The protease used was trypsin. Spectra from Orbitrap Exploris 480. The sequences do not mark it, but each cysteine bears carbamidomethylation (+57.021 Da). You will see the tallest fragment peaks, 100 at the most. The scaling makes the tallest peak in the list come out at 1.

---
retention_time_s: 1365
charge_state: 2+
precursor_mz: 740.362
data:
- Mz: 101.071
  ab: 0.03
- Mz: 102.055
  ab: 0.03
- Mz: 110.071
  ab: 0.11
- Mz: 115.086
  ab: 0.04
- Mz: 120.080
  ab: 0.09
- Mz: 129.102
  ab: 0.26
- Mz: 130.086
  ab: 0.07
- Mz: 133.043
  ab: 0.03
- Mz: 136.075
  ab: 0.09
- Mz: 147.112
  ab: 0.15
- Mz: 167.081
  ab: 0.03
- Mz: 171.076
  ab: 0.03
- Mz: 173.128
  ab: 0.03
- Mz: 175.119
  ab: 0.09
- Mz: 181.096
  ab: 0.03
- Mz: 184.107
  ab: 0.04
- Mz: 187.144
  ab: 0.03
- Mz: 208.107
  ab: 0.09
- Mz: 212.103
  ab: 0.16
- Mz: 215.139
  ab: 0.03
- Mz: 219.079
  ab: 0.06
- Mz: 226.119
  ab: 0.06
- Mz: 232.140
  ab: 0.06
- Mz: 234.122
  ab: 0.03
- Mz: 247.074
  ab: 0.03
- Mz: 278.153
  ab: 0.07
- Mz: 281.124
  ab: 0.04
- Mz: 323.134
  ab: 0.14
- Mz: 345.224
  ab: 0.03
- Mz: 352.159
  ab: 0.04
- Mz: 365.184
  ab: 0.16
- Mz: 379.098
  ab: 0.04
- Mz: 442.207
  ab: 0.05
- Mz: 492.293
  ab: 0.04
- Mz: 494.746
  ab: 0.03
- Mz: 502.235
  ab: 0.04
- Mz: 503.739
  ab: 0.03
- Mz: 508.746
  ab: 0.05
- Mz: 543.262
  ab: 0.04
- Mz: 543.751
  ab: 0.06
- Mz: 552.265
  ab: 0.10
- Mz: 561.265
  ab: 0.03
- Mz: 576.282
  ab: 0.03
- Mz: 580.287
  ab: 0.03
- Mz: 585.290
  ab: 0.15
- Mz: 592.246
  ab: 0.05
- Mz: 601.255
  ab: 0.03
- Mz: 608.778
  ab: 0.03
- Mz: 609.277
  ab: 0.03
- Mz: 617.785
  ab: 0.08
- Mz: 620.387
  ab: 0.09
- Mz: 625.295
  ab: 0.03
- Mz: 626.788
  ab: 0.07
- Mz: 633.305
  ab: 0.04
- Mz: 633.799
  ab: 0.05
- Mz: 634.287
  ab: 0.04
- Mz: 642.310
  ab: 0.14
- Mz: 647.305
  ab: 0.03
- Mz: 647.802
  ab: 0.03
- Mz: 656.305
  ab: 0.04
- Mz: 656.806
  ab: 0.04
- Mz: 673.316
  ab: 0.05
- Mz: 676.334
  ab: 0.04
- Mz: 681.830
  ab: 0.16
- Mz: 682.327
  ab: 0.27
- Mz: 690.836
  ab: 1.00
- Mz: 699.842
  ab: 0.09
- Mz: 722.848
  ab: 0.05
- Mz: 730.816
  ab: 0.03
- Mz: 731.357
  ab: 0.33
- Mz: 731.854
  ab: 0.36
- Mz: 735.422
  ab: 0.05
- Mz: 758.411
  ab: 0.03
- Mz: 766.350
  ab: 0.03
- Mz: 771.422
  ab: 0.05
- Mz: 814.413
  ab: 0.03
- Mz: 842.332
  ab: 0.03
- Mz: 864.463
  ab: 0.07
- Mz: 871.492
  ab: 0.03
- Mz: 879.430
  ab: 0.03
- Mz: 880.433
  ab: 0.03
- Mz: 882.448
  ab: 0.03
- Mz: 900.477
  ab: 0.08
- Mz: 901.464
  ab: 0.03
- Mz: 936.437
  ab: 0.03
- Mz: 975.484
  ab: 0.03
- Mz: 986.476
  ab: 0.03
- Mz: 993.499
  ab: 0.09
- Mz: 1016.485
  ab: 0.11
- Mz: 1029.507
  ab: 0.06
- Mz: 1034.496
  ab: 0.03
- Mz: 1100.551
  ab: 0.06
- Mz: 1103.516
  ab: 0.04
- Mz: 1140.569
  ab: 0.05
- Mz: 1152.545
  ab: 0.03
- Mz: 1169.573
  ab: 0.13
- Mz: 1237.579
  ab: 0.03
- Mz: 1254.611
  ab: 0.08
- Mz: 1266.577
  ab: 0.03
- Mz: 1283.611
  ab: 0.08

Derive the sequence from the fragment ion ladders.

Neutral precursor mass: 1478.709 Da, from m/z 740.362 at charge 2+.

y series, reading in from the C-terminus, initial value water plus a proton (19.018):
y1 175.119: +156.101 = R
y2 232.140: +57.021 = G
y3 345.224: +113.084 = L/I
y4 492.293: +147.069 = F
y5 620.387: +128.094 = K
y7 864.463: +244.076 = possibly D + E, or M(+15.99) + P
y8 993.499: +129.036 = E
y9 1140.569: +147.070 = F
y10 1254.611: +114.042 = N
Whole peptide (MH+) minus the last y ion: 225.11 = possibly P + Q

From these steps alone: {225.11}NFE{244.076}KFLGR. I and L are not distinguished.

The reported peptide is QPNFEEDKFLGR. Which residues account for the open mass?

QP accounts for the 225.11 gap (calc. 225.111).
ED accounts for the 244.076 gap (calc. 244.070).
The whole peptide comes to 1478.715 Da, against 1478.709 measured.

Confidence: 99%
Marked peaks:
- 101.071: a1
- 102.055: Imm-E
- 120.080: Imm-F
- 175.119: y1
- 208.107: b2-H2O
- 226.119: b2
- 232.140: y2
- 323.134: b3-NH3
- 345.224: y3
- 492.293: y4
- 620.387: y5
- 676.334: y11²⁺
- 731.357: prec-H2O²⁺
- 731.854: prec-NH3²⁺
- 842.332: b7-H2O
- 864.463: y7
- 975.484: y8-H2O
- 993.499: y8
- 1140.569: y9
- 1237.579: y10-NH3
- 1254.611: y10